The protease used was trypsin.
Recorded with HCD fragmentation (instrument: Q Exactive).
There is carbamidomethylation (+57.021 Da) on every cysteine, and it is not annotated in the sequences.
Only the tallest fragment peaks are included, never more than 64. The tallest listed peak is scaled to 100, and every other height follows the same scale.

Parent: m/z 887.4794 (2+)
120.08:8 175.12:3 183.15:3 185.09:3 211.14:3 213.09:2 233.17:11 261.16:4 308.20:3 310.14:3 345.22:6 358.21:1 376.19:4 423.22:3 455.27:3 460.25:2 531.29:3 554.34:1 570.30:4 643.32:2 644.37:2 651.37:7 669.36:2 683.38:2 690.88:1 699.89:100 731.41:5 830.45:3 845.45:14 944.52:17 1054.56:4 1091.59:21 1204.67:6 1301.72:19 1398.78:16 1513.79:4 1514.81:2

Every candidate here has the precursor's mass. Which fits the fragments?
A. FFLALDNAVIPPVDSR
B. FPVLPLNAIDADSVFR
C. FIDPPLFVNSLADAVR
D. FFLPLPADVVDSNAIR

It is C, FIDPPLFVNSLADAVR.

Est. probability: 0.99
Fragment ions:
120.08  Imm-F
175.12  y1
183.15  internal PL-CO
185.09  internal DP-CO
211.14  internal PL
213.09  internal DP
233.17  a2
261.16  b2
308.20  internal PPL
310.14  internal DPP
345.22  y3
358.21  internal PLF
376.19  b3
423.22  internal IDPP
455.27  internal PPLF
460.25  y4
531.29  y5
554.34  internal PPLFV
570.30  b5
644.37  y6
651.37  y12²⁺
683.38  b6
690.88  y13-H2O²⁺
699.89  y13²⁺
731.41  y7
830.45  b7
845.45  y8
944.52  y9
1091.59  y10
1204.67  y11
1301.72  y12
1398.78  y13